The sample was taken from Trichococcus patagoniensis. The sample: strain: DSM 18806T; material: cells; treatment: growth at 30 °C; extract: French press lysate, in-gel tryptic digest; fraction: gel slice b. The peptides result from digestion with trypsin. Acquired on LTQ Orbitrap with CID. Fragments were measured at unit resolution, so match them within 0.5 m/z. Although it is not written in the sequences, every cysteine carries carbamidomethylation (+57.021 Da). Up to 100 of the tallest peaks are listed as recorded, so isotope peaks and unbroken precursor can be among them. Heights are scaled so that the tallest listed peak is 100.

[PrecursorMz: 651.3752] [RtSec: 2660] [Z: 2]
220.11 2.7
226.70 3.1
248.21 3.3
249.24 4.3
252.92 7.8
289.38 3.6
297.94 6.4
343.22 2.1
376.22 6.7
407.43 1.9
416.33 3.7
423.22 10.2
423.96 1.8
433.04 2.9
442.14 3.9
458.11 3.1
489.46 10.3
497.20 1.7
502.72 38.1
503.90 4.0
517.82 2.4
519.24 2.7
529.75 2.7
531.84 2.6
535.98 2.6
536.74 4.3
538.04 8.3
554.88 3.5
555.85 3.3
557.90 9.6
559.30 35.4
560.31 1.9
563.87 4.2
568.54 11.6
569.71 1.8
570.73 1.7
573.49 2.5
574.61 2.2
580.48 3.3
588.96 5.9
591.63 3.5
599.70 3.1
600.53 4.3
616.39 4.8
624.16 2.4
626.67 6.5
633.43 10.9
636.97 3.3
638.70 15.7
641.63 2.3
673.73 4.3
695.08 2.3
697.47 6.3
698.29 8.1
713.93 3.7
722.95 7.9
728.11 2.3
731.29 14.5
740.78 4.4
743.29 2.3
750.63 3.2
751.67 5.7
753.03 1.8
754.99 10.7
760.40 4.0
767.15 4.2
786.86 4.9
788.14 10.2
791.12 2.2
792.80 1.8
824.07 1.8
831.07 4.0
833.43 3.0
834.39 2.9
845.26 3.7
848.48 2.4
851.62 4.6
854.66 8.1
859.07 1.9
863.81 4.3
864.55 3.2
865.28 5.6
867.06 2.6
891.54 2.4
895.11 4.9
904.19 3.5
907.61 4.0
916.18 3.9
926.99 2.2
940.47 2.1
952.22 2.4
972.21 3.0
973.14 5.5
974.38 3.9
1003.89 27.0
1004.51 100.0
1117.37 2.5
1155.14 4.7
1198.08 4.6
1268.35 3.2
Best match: LAIPEEELLFK
P(correct): 80%
Competing matches: something unlisted - 20%
Labelled peaks:
- y(8)++, 502.72
- y(9)++, 559.30
- y(6)-H2O, 760.40
- y(7), 907.61
- y(8), 1004.51